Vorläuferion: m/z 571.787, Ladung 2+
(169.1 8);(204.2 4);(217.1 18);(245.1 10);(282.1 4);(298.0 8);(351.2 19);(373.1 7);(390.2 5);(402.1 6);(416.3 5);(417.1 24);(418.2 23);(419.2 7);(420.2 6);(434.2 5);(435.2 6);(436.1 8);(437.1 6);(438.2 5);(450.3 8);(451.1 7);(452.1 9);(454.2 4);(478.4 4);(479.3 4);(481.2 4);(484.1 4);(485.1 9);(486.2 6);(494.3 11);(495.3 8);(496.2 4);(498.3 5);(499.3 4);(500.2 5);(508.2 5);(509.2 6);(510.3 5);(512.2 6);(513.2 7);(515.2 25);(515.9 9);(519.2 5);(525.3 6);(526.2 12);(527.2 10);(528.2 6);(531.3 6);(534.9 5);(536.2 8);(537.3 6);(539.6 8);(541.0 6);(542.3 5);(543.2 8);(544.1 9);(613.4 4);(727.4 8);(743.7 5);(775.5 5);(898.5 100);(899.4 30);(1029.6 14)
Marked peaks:
y2 +GK: 204.2
y3 +F: 351.2
y4 +V: 450.3
y5 +Y: 613.4
y6 +N: 727.4
y8 +GN: 898.5
y9 +M: 1029.6
y9(2+): 515.2
b2 +IM: 245.1
b4 +GN: 416.3
b5-H2O: 512.2
b5-NH3: 513.2
a2: 217.1
y8 M+1: 899.4
Putative peptide: IMGNNYVFGK (confident)
Chemical formula: C52H79N13O14S | Backbone bonds with an ion: 7 of 9 | Organism: Trypanosoma cruzi | Measured neutral mass: 1141.559 Da | Residues the ladder does not order: G3-N4, G9-K10

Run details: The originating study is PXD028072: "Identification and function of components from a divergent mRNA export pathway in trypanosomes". In terms of species, the sample is from Trypanosoma cruzi Dm28c. Experimental condition: strain: Dm28c; genotype: wild type. Proteolysis was carried out with trypsin. Instrument | LTQ Orbitrap XL ETD. Fragment tolerance: 0.5 m/z.